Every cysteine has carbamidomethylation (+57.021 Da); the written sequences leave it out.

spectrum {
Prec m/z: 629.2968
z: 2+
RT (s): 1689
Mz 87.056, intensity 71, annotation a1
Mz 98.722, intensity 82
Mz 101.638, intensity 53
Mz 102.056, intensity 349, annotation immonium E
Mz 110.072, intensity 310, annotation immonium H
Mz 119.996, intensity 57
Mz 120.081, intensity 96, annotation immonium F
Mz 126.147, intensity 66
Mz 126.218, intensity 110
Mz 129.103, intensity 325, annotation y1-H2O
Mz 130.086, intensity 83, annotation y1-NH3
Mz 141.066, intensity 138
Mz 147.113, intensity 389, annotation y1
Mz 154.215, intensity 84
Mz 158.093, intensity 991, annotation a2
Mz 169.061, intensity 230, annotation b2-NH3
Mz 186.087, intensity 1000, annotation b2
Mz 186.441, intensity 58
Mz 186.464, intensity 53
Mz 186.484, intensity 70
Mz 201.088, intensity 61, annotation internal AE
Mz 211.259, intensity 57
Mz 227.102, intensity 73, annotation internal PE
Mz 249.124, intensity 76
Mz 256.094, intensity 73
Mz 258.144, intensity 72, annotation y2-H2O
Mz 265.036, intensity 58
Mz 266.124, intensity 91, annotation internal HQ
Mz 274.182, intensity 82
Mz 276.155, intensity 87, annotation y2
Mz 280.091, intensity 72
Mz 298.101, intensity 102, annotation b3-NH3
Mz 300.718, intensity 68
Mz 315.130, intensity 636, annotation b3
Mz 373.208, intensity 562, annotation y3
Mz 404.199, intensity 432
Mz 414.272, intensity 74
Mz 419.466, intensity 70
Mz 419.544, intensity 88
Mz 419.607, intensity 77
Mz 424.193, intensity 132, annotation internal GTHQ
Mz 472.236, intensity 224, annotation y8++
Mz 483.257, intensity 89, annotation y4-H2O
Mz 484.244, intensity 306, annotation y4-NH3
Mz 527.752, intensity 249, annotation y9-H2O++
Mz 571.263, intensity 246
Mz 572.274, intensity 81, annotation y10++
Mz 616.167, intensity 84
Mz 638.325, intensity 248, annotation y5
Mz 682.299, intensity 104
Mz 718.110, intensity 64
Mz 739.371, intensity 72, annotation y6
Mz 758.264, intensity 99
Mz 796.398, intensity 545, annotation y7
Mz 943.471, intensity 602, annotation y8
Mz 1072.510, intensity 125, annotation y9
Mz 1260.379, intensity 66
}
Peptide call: NAEFGTHQPEK (prob. 99%)
Elemental formula: C54H80N16O19
Calculated monoisotopic mass: 1256.5786 Da
Precursor mass error: +0.4 ppm
Intensity explained: 76%
Observed mass: 1256.579 Da
Order taken from the database: H7-Q8

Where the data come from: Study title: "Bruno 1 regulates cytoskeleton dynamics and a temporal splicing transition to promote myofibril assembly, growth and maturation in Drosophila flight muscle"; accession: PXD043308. Organism of origin: Drosophila melanogaster. Sample conditions: material: flight muscle. Cleaved with trypsin. Instrument used: Q Exactive HF. Fragmentation used: HCD.